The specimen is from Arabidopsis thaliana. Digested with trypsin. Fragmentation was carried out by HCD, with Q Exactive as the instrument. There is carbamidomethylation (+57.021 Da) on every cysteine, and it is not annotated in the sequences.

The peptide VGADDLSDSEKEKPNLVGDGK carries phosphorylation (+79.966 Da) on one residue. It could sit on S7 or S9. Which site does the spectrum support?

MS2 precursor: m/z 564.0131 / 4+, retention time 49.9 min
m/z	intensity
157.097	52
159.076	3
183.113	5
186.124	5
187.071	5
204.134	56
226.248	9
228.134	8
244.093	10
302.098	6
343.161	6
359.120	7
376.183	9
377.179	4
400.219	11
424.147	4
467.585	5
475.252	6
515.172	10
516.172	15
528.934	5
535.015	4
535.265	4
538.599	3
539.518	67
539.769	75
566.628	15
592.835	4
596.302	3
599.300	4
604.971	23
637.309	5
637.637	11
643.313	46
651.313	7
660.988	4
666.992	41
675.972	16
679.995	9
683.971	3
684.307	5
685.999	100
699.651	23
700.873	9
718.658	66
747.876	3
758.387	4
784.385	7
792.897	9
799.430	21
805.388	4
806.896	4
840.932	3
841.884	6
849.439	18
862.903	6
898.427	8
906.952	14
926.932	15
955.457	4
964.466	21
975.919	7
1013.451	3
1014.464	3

Assigned site S7: VGADDLS(ph)DSEKEKPNLVGDGK. Supporting ion data: y13³⁺ at 467.585, y13²⁺ at 700.873 and y14²⁺ at 758.387. Fit: S7, not S9.

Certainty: 98%
Annotation: p-H3PO4⁴⁺ isotope (539.769); p-H3PO4⁴⁺ (539.518); y20³⁺ (718.658); y2 (204.134); b2 (157.097); y19³⁺ (699.651); y8 (799.430); y18-H3PO4²⁺ (964.466); y16-H3PO4²⁺ (849.439); y18³⁺ (675.972); y17-H3PO4²⁺ (906.952); y8²⁺ (400.219); int. GAD (244.093); y13²⁺ (700.873); y4 (376.183); y15-H3PO4²⁺ (792.897); y16²⁺ (898.427); b3 (228.134); int. GADD (359.120); y5 (475.252); int. ADD (302.098); b4 (343.161); y15²⁺ (841.884); int. AD (187.071); y2-H2O (186.124); b19³⁺ isotope (684.307); y13³⁺ (467.585); y11²⁺ (592.835); y14²⁺ (758.387); b19³⁺ (683.971); int. PNLVGD (596.302); y18²⁺ (1013.451); int. AD-CO (159.076)